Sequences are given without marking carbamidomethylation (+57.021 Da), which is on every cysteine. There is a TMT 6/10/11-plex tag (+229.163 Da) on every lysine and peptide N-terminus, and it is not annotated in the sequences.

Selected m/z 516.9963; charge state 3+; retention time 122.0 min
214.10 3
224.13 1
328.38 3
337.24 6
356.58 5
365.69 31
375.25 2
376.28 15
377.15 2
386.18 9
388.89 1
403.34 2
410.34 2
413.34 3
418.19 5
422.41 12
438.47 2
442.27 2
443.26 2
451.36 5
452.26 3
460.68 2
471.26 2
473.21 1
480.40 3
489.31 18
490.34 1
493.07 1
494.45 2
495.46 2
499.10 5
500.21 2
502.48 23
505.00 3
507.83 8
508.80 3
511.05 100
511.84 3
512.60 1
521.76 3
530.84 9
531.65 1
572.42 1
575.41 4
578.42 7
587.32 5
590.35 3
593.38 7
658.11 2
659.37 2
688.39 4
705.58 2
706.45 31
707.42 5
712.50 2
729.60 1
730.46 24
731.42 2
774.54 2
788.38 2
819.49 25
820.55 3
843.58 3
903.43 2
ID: TELVFGLALK, strong, 95%
Mods: only the fixed ones
Precursor error: -1.4 ppm
Bond coverage: 4 of 9
Protein match: Melanoma-associated antigen B4 (MAGEB4, O15481)
Location: 158-167
Order not fixed by the main ion series: T1-F5, G6-L7
Fragment ions: 376.28 y1, 489.31 y2, 730.46 y5, 365.69 y5^2, 819.49 b5, 495.46 b7^2, 530.84 b8^2, 587.32 b9^2, 511.05 prec-H2O^3, 377.15 y1 13C, 490.34 y2 13C, 731.42 y5 13C, 820.55 b5 13C

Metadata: Material from Homo sapiens was analysed. Recorded for this sample: fraction: 17. Proteolysis: trypsin. Which instrument and fragmentation? Orbitrap Fusion Lumos and CID. Fragments were measured at unit resolution, so match them within 0.5 m/z.